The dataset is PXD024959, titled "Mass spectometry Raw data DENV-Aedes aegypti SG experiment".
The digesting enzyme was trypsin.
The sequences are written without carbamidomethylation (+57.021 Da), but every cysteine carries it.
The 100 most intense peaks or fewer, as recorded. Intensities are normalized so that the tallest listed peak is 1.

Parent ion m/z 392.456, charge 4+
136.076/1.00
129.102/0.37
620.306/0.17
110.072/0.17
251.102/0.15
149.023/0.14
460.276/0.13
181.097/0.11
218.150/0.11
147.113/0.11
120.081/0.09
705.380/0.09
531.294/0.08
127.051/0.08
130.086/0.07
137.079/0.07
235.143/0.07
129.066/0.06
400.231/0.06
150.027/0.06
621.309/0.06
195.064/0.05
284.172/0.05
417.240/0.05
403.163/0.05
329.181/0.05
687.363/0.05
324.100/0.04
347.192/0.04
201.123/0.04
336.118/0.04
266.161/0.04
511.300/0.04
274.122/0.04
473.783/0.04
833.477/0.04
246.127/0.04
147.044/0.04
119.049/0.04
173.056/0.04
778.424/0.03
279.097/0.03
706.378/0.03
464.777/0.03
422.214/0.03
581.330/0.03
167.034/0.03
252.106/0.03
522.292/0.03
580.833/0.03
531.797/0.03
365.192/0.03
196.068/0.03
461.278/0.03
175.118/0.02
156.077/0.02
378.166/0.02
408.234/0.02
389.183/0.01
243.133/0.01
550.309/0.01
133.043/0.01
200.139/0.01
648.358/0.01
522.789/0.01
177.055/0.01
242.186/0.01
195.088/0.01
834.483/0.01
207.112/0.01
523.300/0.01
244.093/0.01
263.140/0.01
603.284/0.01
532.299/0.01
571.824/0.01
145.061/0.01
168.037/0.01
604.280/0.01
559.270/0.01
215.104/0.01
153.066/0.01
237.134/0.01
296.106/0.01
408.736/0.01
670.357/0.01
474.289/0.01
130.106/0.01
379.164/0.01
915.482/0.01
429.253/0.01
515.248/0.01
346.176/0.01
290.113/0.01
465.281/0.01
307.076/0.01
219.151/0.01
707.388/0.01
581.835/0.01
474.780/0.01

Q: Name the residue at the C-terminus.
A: Lysine, written K.

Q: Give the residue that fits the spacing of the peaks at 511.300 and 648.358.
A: The difference is 137.058, which corresponds to histidine (H), residue mass 137.059.

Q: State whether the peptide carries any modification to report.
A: None to report.

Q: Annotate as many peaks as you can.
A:
* 147.113 = y1
* 284.172 = y2
* 511.300 = y5
* 648.358 = y6
* 705.380 = y7
* 833.477 = y8
* 417.240 = y8 2+
* 473.783 = y9 2+
* 531.294 = y10 2+
* 580.833 = y11 2+
* 129.066 = b2
* 244.093 = b3
* 129.102 = y1-H2O
* 130.086 = y1-NH3
* 266.161 = y2-H2O
* 522.292 = y10-H2O 2+
* 571.824 = y11-H2O 2+
* 145.061 = internal-GD-CO
* 173.056 = internal-GD
* 195.088 = internal-GH
* 215.104 = internal-VD
* 235.143 = internal-YV-CO
* 237.134 = internal-VH
* 242.186 = internal-IK
* 251.102 = internal-DY-CO
* 263.140 = internal-YV
* 279.097 = internal-DY
* 336.118 = internal-GDY
* 365.192 = internal-HGAV
* 378.166 = internal-DYV
* 110.072 = Imm-H
* 136.076 = Imm-Y
* 130.106 = y1-H2O isotope
* 137.079 = Imm-Y isotope
* 252.106 = internal-DY-CO isotope
* 474.289 = y9 2+ isotope
* 531.797 = y10 2+ isotope
* 532.299 = y10 2+ 2nd isotope
* 581.330 = y11 2+ isotope
* 581.835 = y11 2+ 2nd isotope
* 706.378 = y7 isotope
* 707.388 = y7 2nd isotope
* 834.483 = y8 isotope

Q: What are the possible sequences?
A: AGDYVDIKGHGAVHK
Certainty: 0.99

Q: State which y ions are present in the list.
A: y1, y2, y5, y6, y7, y8, y9, y10 and y11.

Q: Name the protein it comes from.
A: Large ribosomal subunit protein eL21 (AaeL_AAEL007715, Q0IEY4, Aedes aegypti), residues 36 to 50.

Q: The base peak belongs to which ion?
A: The ion Imm-Y accounts for m/z 136.076: the immonium ion of tyrosine.